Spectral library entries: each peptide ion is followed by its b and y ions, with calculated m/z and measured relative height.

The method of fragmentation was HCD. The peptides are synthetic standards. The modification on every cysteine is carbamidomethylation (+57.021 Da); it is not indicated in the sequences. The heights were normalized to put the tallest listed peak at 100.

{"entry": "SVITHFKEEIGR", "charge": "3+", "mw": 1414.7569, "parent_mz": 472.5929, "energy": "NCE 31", "peaks": [[175.1190, 13, "y1"], [187.1077, 22, "b2"], [232.1404, 4, "y2"], [300.1918, 1, "b3"], [345.2245, 8, "y3"], [366.2060, 2, "y6++"], [439.7402, 5, "y7++"], [474.2671, 10, "y4"], [508.2696, 48, "y8++"], [558.7935, 49, "y9++"], [603.3097, 16, "y5"], [615.3355, 100, "y10++"], [621.3299, 2, "b11++"], [664.8697, 5, "y11++"], [731.4046, 16, "y6"], [878.4730, 24, "y7"], [1015.5320, 3, "y8"]]}

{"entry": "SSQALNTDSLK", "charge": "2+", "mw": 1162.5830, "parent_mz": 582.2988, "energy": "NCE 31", "peaks": [[147.1128, 9, "y1"], [175.0713, 18, "b2"], [260.1969, 5, "y2"], [303.1299, 19, "b3"], [347.2289, 17, "y3"], [374.1670, 27, "b4"], [395.7189, 3, "y7++"], [462.2558, 11, "y4"], [487.2511, 4, "b5"], [495.2667, 4, "y9++"], [563.3035, 23, "y5"], [677.3464, 63, "y6"], [790.4305, 72, "y7"], [861.4677, 100, "y8"], [989.5262, 13, "y9"]]}

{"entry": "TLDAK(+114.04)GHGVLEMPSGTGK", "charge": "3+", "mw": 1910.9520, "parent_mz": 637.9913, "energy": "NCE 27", "peaks": [[147.1128, 2, "y1"], [204.1343, 2, "y2"], [215.1390, 17, "b2"], [273.6477, 2, "y6++"], [305.1819, 1, "y3"], [330.1660, 5, "b3"], [362.2034, 2, "y4"], [401.2031, 1, "b4"], [449.2354, 2, "y5"], [497.2592, 2, "b9++"], [546.2882, 20, "y6"], [606.8057, 1, "y12++"], [618.3226, 4, "b11++"], [635.3165, 5, "y13++"], [677.3287, 8, "y7"], [683.8428, 2, "b12++"], [756.3854, 9, "y14++"], [791.9039, 20, "y15++"], [806.3713, 7, "y8"], [849.4174, 100, "y16++"], [905.9595, 5, "y17++"], [919.4553, 9, "y9"], [993.5112, 1, "b9"], [1018.5237, 1, "y10"], [1075.5452, 4, "y11"], [1269.6256, 2, "y13"]]}

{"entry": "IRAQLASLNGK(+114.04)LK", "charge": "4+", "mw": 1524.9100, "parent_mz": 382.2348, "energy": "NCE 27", "peaks": [[147.1128, 8, "y1"], [235.1477, 11, "b4++"], [251.6710, 3, "y3++"], [260.1969, 11, "y2"], [270.1924, 7, "b2"], [291.6897, 5, "b5++"], [327.2083, 3, "b6++"], [337.2032, 1, "y5++"], [341.2296, 7, "b3"], [370.7243, 3, "b7++"], [393.7452, 1, "y6++"], [437.2613, 2, "y7++"], [469.2881, 100, "b4"], [502.3347, 11, "y3"], [559.3562, 24, "y4"], [582.3722, 42, "b5"], [653.4093, 8, "b6"], [673.3992, 16, "y5"], [740.4413, 8, "b7"], [786.4832, 2, "y6"], [873.5153, 1, "y7"]]}

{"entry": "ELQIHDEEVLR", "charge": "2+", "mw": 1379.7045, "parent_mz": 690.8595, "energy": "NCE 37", "peaks": [[175.1190, 34, "y1"], [243.1339, 10, "b2"], [288.2030, 7, "y2"], [371.1925, 23, "b3"], [387.2714, 14, "y3"], [449.2249, 51, "y7++"], [484.2766, 1, "b4"], [505.7669, 4, "y8++"], [516.3140, 15, "y4"], [569.7962, 3, "y9++"], [626.3383, 3, "y10++"], [645.3566, 50, "y5"], [760.3835, 72, "y6"], [865.4050, 2, "b7"], [897.4424, 100, "y7"], [994.4476, 3, "b8"], [1010.5266, 40, "y8"], [1138.5851, 12, "y9"]]}

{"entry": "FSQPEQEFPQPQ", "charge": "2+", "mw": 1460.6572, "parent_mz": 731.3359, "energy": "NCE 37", "peaks": [[147.0764, 27, "y1"], [244.1292, 100, "y2"], [363.1663, 2, "b3"], [372.1878, 1, "y3"], [460.2191, 1, "b4"], [469.2405, 3, "y4"], [616.3090, 2, "y5"], [717.3203, 1, "b6"], [846.3629, 3, "b7"]]}

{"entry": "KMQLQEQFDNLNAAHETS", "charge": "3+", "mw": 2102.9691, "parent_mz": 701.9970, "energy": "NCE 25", "peaks": [[106.0499, 11, "y1"], [207.0975, 7, "y2"], [260.1427, 8, "b2"], [315.1756, 3, "b5++"], [365.1617, 5, "y7++"], [379.6969, 14, "b6++"], [388.2013, 29, "b3"], [421.7038, 6, "y8++"], [443.7262, 16, "b7++"], [473.1991, 20, "y4"], [501.2854, 27, "b4"], [517.2604, 8, "b8++"], [544.2361, 28, "y5"], [574.7739, 7, "b9++"], [609.7729, 6, "y11++"], [615.2733, 32, "y6"], [629.3439, 37, "b5"], [631.7953, 21, "b10++"], [673.8022, 11, "y12++"], [688.3373, 47, "b11++"], [729.3162, 100, "y7"], [745.3588, 4, "b12++"], [758.3865, 28, "b6"], [780.8774, 10, "b13++"], [842.4003, 23, "y8"], [886.4451, 44, "b7"], [949.4467, 9, "b16++"], [956.4432, 22, "y9"], [999.9705, 11, "b17++"], [1033.5135, 11, "b8"], [1071.4701, 21, "y10"], [1148.5405, 11, "b9"], [1218.5386, 8, "y11"], [1262.5834, 13, "b10"]]}